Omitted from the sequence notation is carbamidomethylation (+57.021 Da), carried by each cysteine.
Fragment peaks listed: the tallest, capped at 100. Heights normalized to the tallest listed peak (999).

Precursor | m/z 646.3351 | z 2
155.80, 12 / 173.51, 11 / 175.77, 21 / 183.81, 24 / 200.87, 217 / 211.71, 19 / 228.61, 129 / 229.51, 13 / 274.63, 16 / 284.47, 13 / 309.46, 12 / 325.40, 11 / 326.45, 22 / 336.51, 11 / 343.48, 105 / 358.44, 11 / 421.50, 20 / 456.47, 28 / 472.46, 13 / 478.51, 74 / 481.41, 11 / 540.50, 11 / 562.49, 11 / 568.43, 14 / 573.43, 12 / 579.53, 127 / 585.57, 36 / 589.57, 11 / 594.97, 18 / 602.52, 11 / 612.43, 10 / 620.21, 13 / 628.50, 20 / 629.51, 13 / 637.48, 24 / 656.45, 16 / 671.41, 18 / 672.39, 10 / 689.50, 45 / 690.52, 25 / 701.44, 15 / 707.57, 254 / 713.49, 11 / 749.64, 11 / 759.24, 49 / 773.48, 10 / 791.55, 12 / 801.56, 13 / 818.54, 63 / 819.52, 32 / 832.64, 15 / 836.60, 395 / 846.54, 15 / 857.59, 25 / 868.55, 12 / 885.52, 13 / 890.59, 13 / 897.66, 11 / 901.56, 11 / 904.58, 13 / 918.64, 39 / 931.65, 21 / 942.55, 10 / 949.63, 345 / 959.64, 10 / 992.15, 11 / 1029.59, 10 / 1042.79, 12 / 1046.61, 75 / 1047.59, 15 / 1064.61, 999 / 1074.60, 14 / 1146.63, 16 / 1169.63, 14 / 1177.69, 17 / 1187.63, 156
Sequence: NLDLEQTGFVR 99%
Chemical formula: C56H90N16O19; Calculated monoisotopic mass: 1290.6568 Da; Error: -0.9 ppm; Observed mass: 1290.656 Da; Order not fixed by the main ion series: N1-L2, G8-R11
Fragment matches: b2+ at 228.61; b3-NH3+ at 326.45; b3+ at 343.48; b4+ at 456.47; y4+ at 478.51; y5+ at 579.53; b5+ at 585.57; parent-H2O++ at 637.48; y6-H2O+ at 689.50; y6+ at 707.57; y7-H2O+ at 818.54; y7+ at 836.60; y8-H2O+ at 931.65; y8+ at 949.63; y9-H2O+ at 1046.61; y9-H2O+ iso1 at 1047.59; y9+ at 1064.61

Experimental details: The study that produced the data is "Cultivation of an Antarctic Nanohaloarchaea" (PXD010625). The sample: run type: fraction series; organism: Candidatus Nanohaloarchaeum antarcticus with Halorubrum lacusprofundi (enrichment co-culture); material: cells (whole cell protein extract); extract: SDS-PAGE gel slice, in-gel trypsin digest; fraction: gel slice below 52 kDa. The digestion used trypsin. The measurements were made on Orbitrap Fusion Lumos. Fragment tolerance: 0.5 m/z.